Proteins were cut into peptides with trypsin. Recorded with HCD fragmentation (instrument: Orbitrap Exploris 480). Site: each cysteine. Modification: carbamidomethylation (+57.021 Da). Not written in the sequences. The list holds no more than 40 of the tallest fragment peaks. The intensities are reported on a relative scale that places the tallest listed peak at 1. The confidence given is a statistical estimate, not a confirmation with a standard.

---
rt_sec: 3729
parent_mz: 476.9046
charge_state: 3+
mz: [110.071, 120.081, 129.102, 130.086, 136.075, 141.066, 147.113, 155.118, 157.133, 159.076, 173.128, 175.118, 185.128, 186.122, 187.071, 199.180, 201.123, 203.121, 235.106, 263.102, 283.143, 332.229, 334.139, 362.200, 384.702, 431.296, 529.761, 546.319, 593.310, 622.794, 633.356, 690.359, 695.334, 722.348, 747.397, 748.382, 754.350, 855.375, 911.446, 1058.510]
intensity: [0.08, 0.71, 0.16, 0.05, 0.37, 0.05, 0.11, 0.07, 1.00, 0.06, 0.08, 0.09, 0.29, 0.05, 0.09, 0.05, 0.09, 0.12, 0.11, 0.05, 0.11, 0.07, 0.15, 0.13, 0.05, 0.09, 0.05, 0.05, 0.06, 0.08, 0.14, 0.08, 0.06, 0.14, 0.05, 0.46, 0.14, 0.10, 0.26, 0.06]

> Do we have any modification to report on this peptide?
Yes (deamidation on N7).

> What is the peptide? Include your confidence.
AIADFYN(deam)SDVGKK, probability 98%

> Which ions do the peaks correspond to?
120.081 = F immonium; 129.102 = y1-H2O; 130.086 = y1-NH3; 136.075 = Y immonium; 147.113 = y1; 157.133 = a2; 159.076 = int(AD-CO); 185.128 = b2; 186.122 = int(GK); 187.071 = int(AD); 235.106 = int(DF-CO); 263.102 = int(DF); 332.229 = y3; 334.139 = int(ADF); 431.296 = y4; 529.761 = y9++; 546.319 = y5; 622.794 = y11++; 633.356 = y6; 748.382 = y7; 911.446 = y8; 1058.510 = y9